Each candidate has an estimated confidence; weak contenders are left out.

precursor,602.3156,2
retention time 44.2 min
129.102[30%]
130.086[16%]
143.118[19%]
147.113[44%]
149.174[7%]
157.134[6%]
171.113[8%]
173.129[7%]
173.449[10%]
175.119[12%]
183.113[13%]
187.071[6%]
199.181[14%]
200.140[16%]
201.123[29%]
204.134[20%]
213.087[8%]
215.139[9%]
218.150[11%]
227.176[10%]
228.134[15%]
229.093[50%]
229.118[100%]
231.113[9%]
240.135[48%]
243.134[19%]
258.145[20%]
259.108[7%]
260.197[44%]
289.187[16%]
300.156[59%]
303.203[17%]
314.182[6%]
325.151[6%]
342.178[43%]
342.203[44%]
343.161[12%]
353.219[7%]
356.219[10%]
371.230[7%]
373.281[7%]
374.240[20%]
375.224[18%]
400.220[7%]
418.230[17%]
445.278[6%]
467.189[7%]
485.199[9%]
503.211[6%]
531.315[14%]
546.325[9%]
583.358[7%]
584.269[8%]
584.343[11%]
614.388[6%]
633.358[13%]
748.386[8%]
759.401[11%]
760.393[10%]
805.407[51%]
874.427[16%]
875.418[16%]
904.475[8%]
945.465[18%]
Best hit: LDAVGN(deam)STAAVGK
Conf.: near certain, 99%
Not ruled out: n/a
Calculated mass: 1202.6143 Da
Precursor mass error: +2.0 ppm
Protein: Putative K(+)-stimulated pyrophosphate-energized sodium pump (hppA, Q8RHJ2)
Taxon: Fusobacterium nucleatum
Precursor neutral mass: 1202.617 Da
Order not shown by the fragments: L1-D2
Peak identities:
  147.11 y(1)
  204.13 y(2)
  303.20 y(3)
  374.24 y(4)
  445.28 y(5)
  546.33 y(6)
  633.36 y(7)
  748.39 y(8)
  805.41 y(9)
  904.48 y(10)
  229.12 b(2)
  300.16 b(3)
  129.10 y(1)-H2O
  130.09 y(1)-NH3
  201.12 a(2)
  228.13 int. AVG
  343.16 int. DAVG

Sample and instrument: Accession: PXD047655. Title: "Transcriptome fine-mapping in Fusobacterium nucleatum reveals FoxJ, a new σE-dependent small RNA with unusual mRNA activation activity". Sample source (organism): Fusobacterium nucleatum subsp. nucleatum ATCC 23726. Experimental condition: strain: ATCC 23726; material: cells; genome: NZ_CP028109.1. Peptides were generated by digestion with trypsin. Instrument: Orbitrap Fusion (fragmentation by HCD).